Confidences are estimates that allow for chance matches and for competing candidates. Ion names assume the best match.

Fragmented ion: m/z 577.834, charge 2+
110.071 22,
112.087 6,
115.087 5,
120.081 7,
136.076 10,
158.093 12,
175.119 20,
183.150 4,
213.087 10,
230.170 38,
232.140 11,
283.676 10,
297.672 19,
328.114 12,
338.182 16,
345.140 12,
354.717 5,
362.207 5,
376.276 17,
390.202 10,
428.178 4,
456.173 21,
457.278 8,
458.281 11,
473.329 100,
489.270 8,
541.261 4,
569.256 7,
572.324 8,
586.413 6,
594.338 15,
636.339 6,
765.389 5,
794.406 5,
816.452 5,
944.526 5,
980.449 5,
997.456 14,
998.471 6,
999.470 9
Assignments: y(1) = 376.28, y(2) = 473.33, y(3) = 586.41, y(6) = 944.53, b(5) = 569.26, a(2) = 183.15, a(5) = 541.26, internal PDD = 328.11, internal PDDQ = 456.17, tag ion = 230.17
Hits:
- LPDDQIPK[TMT6plex] | 98%
Formula: C49[13C]4H88N11[15N]O16
Monoisotopic mass: 1153.6546 Da
Intensity explained: 43%
Backbone bonds with an ion: 4 of 7
Source protein: ATP-dependent 6-phosphofructokinase, platelet type (PFKP, Q01813)
Observed mass: 1153.653 Da
Residues the ladder does not order: L1-P2, D3-Q5

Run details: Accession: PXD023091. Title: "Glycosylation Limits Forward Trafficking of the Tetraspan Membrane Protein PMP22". The sample was taken from Homo sapiens. The protein sample was treated with trypsin for digestion. Fragmentation was carried out by HCD.